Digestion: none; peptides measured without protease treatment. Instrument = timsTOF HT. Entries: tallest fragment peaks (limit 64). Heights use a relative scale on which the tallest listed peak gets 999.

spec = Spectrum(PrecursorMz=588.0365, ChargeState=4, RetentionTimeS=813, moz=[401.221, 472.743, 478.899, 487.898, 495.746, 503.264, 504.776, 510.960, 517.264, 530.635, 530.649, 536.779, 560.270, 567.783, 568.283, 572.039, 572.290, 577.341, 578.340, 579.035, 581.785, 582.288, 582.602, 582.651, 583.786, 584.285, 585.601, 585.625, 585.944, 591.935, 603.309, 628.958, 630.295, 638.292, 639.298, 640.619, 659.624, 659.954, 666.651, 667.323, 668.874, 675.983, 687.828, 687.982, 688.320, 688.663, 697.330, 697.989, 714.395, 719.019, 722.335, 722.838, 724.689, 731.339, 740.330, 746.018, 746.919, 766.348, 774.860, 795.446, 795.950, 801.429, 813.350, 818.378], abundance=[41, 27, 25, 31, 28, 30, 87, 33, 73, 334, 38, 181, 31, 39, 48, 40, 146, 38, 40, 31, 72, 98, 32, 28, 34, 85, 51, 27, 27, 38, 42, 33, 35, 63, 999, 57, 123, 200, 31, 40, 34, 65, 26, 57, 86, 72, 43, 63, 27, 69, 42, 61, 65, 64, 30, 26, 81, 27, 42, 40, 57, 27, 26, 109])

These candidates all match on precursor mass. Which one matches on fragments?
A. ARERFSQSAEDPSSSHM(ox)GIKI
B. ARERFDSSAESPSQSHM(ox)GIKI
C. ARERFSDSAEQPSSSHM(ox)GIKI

A - ARERFSQSAEDPSSSHM(ox)GIKI. Matched b and y ion counts: 16 for A, 10 for B and 14 for C.

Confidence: 99%
Interpreted peaks:
mz,ion
401.221,y7++
472.743,b8-H2O++
487.898,b13+++
504.776,y10-CH4SO++
517.264,b9++
536.779,y10++
572.039,precursor-CH4SO++++
577.341,y5+
581.785,b10++
582.288,b10++ 13C
583.786,precursor-NH3++++
630.295,b11-H2O++
639.298,b11++
640.619,b17+++
659.624,b18+++
659.954,b18+++ 13C
687.828,b12++
697.330,b19+++
714.395,y6+
722.335,b13-H2O++
722.838,b13-NH3++
731.339,b13++
766.348,b14-NH3++
774.860,b14++
801.429,y7+
818.378,b15++